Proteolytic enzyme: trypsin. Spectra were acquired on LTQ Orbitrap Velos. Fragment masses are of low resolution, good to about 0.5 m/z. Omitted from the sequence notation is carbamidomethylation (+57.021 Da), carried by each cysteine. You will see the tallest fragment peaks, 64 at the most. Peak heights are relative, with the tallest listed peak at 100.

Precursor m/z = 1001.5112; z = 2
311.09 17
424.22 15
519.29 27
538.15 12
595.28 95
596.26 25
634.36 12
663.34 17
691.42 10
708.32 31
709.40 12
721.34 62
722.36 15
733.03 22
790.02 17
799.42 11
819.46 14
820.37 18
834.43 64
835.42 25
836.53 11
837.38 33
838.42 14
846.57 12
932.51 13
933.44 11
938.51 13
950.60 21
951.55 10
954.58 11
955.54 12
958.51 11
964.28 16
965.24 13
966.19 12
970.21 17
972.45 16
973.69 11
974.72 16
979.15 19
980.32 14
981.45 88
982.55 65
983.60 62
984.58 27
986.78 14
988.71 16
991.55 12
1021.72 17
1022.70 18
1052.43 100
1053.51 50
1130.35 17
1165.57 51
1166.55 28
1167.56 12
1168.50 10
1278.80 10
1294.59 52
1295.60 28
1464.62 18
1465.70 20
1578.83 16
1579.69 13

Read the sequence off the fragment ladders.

A neutral mass of 2001.008 Da follows from the precursor at m/z 1001.5112 with charge 2+.

With water plus a proton (19.018) as the starting point, the y ladder from the C-terminus reads:
y ion 519.29: +500.27 = an unassigned stretch
y ion 634.36: +115.07 = D
y ion 721.34: +86.98 = S
y ion 834.43: +113.09 = L/I
y ion 981.45: +147.02 = F
y ion 1052.43: +70.98 = A
y ion 1165.57: +113.14 = L/I
y ion 1294.59: +129.02 = E
y ion 1464.62: +170.03 = possibly A + V, or G + L/I
y ion 1578.83: +114.21 = N
What remains between the final y ion and the whole peptide (MH+)? 423.19 = an unassigned stretch

b ladder, read from the N-terminal end, beginning with a proton (1.007):
b ion 311.09: +310.08 = possibly F + Y, or M(+15.99) + Y
b ion 424.22: +113.13 = L/I
b ion 538.15: +113.93 = N
b ion 595.28: +57.13 = G
b ion 708.32: +113.04 = L/I
b ion 837.38: +129.06 = E
b ion 950.60: +113.22 = L/I

These singly charged ions give only part of the sequence: [gap 310.08]LNGLELAFLSD[gap 500.27]. L stands for leucine or isoleucine, which have the same mass.

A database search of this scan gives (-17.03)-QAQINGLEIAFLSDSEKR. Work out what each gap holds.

(-17.03)-QAQ weighs 310.128, for the gap of 310.08.
SEKR weighs 500.271, for the gap of 500.27.
The whole peptide comes to 2001.017 Da, against 2001.008 measured.

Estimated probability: 0.99
Marked peaks:
- y9, 1052.43
- b6, 595.28
- y8, 981.45
- y8 isotope, 982.55
- y7, 834.43
- y6, 721.34
- y11, 1294.59
- y10, 1165.57
- y9 isotope, 1053.51
- b8, 837.38
- b7, 708.32
- y11 isotope, 1295.60
- y10 isotope, 1166.55
- y4, 519.29
- b6 isotope, 596.26
- y7 isotope, 835.42
- y13++, 733.03
- b9, 950.60
- b14-H2O, 1465.70
- y13, 1464.62
- b8-NH3, 820.37
- y14++, 790.02
- b3, 311.09
- y14, 1578.83
- b4, 424.22
- y6 isotope, 722.36
- b8-H2O, 819.46
- b8 isotope, 838.42
- y14 isotope, 1579.69
- b9-H2O, 932.51
- y5, 634.36
- b7 isotope, 709.40
- y15++, 846.57
- b5, 538.15
- b7-NH3, 691.42
- b9 isotope, 951.55